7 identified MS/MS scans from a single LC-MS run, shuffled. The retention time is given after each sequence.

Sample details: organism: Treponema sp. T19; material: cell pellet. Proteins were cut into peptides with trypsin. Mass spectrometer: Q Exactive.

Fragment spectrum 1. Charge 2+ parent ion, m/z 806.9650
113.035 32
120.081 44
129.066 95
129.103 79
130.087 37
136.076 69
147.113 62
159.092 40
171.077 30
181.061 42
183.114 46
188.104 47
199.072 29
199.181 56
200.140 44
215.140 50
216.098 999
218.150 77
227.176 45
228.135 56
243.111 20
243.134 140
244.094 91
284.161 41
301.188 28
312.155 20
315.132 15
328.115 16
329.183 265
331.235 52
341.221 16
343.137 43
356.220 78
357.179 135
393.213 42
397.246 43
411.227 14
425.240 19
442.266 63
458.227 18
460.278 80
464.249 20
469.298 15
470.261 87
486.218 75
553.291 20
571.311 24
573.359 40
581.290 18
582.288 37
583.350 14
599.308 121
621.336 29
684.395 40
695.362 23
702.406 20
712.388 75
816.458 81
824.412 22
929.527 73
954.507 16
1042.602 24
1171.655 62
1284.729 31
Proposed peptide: TNIIEILNEIEIAK - near certain
What each peak is: 216.10 b2+, 329.18 b3+, 243.13 int IE, 357.18 int LNE, 244.09 int NE, 470.26 int NIIE, 816.46 y7+, 460.28 y4+, 129.10 y1-H2O+, 356.22 int IIE, 218.15 y2+, 486.22 int NEIE, 929.53 y8+, 442.27 b4+, 1171.66 y10+, 147.11 y1+, 228.14 int NI, 199.18 int II-CO, 331.24 y3+, 215.14 int IE-CO, 188.10 a2+, 227.18 int II, 200.14 y2-H2O+, 573.36 y5+, 684.40 b6+, 130.09 y1-NH3+, 1284.73 y11+, 199.07 b2-NH3+, 301.19 a3+, 1042.60 y9+, 571.31 b5+, 702.41 y6+, 312.16 b3-NH3+, 553.29 b5-H2O+, 425.24 b4-NH3+, 341.22 int NII
RT: 95.0 min

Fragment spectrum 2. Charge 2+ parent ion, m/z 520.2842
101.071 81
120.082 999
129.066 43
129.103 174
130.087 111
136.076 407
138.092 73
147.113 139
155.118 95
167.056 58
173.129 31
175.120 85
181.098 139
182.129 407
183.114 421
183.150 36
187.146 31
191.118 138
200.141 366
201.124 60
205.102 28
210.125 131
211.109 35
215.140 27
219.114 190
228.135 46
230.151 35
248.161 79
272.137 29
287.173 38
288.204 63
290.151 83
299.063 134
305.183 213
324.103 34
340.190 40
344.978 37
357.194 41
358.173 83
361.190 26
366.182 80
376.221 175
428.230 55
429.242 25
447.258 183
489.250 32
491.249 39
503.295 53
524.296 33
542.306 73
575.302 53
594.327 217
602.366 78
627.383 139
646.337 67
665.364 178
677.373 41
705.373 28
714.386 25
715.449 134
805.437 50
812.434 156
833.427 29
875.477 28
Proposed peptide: QVFAFAAGTK - near certain
What each peak is: 120.08 immonium F, 200.14 a2+, 594.33 y6+, 305.18 y3+, 219.11 int FA, 447.26 y5+, 665.36 y7+, 376.22 y4+, 129.10 y1-H2O+, 812.43 y8+, 147.11 y1+, 191.12 int FA-CO, 210.13 b2-H2O+, 130.09 y1-NH3+, 358.17 b3-NH3+, 290.15 int AFA, 101.07 a1+, 366.18 int FAF, 248.16 y2+, 646.34 b6-H2O+, 428.23 b4-H2O+, 575.30 b5-H2O+, 228.14 b2+, 129.07 int AG, 357.19 b3-H2O+, 287.17 y3-H2O+, 211.11 b2-NH3+, 230.15 y2-H2O+, 361.19 int AFAA
RT: 44.3 min

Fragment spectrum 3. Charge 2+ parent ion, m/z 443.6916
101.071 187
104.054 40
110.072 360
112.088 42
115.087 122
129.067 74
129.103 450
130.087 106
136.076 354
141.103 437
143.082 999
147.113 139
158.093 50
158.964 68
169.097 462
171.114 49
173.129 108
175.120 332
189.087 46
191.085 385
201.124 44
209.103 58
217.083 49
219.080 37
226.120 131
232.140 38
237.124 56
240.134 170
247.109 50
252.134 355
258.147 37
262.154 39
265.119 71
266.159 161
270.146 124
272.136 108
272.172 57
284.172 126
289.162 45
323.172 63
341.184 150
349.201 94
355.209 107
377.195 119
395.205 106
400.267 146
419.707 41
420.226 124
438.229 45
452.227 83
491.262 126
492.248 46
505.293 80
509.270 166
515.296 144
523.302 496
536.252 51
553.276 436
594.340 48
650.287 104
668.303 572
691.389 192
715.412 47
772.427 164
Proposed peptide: SMDTYNR - near certain
What each peak is: 668.30 y5+, 553.28 y4+, 191.09 a2+, 136.08 immonium Y, 175.12 y1+, 272.14 y2-NH3+, 650.29 y5-H2O+, 452.23 y3+, 536.25 y4-NH3+, 158.09 y1-NH3+, 289.16 y2+, 112.09 immonium R-NH3, 104.05 immonium M, 219.08 b2+
RT: 20.1 min

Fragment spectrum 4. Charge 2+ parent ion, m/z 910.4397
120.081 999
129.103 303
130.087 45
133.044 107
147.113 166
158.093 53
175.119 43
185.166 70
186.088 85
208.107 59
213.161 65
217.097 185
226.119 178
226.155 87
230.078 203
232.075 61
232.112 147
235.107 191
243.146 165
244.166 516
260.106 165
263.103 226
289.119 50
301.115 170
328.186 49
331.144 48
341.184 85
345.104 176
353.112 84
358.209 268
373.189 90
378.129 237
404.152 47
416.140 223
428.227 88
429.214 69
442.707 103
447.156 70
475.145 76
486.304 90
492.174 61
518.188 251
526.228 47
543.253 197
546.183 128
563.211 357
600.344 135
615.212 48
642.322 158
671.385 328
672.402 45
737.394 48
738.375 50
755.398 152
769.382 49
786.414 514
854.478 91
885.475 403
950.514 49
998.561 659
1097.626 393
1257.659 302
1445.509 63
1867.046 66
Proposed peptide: FDDNAC(+57.02)VLVDANKNPK - near certain
What each peak is: 120.08 immonium F, 998.56 y9+, 244.17 y2+, 786.41 y7+, 885.48 y8+, 1097.63 y10+, 563.21 b5+, 671.39 y6+, 129.10 y1-H2O+, 1257.66 y11+, 358.21 y3+, 378.13 b3+, 263.10 b2+, 416.14 int DDNA, 230.08 int DN, 235.11 a2+, 345.10 int DDN, 301.12 int DNA, 147.11 y1+, 243.15 int NK, 260.11 int C(+57.02)V, 232.11 int C(+57.02)V-CO, 600.34 y5+, 546.18 b5-NH3+, 133.04 immonium C(cam), 373.19 int C(+57.02)VL, 486.30 y4+, 428.23 int ANKN, 226.16 y2-H2O+, 186.09 int NA, 341.18 y3-NH3+, 475.15 b4-NH3+, 185.17 int VL-CO, 213.16 int VL, 232.08 int AC(+57.02), 492.17 b4+, 158.09 int NA-CO, 328.19 int LVD, 769.38 y7-NH3+, 331.14 int AC(+57.02)V, 130.09 y1-NH3+
RT: 38.4 min

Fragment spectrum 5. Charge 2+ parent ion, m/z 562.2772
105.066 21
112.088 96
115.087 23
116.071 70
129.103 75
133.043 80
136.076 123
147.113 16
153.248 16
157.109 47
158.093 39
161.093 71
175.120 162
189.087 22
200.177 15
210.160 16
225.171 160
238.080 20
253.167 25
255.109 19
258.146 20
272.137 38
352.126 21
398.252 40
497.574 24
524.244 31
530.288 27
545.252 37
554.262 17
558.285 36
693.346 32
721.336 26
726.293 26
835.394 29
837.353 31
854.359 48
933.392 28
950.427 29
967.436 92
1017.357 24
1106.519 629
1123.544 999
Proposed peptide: RLQC(+57.02)YNNR - near certain
What each peak is: 1123.54 parent+, 175.12 y1+, 136.08 immonium Y, 112.09 immonium R-NH3, 967.44 y7+, 133.04 immonium C(cam), 854.36 y6+, 157.11 y1-H2O+, 398.25 b3+, 158.09 y1-NH3+, 272.14 y2-NH3+, 558.29 b4+, 950.43 y7-NH3+, 835.39 b6+, 530.29 a4+, 721.34 b5+, 726.29 y5+, 253.17 b2-NH3+
RT: 16.6 min

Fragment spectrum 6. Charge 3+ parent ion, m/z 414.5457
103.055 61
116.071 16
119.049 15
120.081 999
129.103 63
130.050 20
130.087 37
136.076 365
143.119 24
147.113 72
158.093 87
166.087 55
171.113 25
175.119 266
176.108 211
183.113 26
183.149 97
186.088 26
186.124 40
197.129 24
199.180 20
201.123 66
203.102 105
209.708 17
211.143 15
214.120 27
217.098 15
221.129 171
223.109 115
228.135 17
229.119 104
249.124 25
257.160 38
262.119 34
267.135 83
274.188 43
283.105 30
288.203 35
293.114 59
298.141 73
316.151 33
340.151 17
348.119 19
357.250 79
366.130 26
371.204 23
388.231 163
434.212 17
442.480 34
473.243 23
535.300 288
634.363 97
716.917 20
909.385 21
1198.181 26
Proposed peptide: IDSYEVFNVR - near certain
What each peak is: 120.08 immonium F, 136.08 immonium Y, 535.30 y4+, 175.12 y1+, 388.23 y3+, 229.12 b2+, 634.36 y5+, 158.09 y1-NH3+, 298.14 b3-H2O+, 201.12 a2+, 293.11 int YE, 274.19 y2+, 186.12 int NV-CO, 257.16 y2-NH3+, 262.12 int FN, 316.15 b3+, 214.12 int NV, 366.13 int DSY, 371.20 y3-NH3+, 348.12 int DSY-H2O
RT: 52.6 min

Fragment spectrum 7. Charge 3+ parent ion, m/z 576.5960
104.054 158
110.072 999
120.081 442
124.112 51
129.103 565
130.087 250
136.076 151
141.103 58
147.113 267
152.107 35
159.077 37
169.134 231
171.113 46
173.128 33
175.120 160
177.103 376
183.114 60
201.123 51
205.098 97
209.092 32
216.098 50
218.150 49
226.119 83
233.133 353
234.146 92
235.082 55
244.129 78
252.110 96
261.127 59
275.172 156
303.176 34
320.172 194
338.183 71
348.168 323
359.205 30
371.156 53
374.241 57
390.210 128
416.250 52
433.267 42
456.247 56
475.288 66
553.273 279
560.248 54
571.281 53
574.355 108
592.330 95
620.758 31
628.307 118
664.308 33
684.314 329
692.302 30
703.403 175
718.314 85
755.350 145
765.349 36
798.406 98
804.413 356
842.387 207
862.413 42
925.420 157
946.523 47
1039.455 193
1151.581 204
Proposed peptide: M(+15.99)IINHNM(+15.99)SAMYSQR - near certain
What each peak is: 110.07 immonium H, 233.13 a2+, 684.31 y5+, 553.27 y4+, 842.39 y7+, 175.12 y1+, 104.05 immonium M, 925.42 y8-CH4SO+, 136.08 immonium Y, 755.35 y6+, 390.21 y3+, 261.13 b2+, 303.18 y2+, 620.76 y10++
Likely co-fragmented peptide: GFDKEVTVGAK/2 at m/z 575.81, with 147.11 y1+, 205.10 b2+, 218.15 y2+, 275.17 y3+, 374.24 y4+, 475.29 y5+, 574.36 y6+, 703.40 y7+, 946.52 y9+
RT: 27.5 min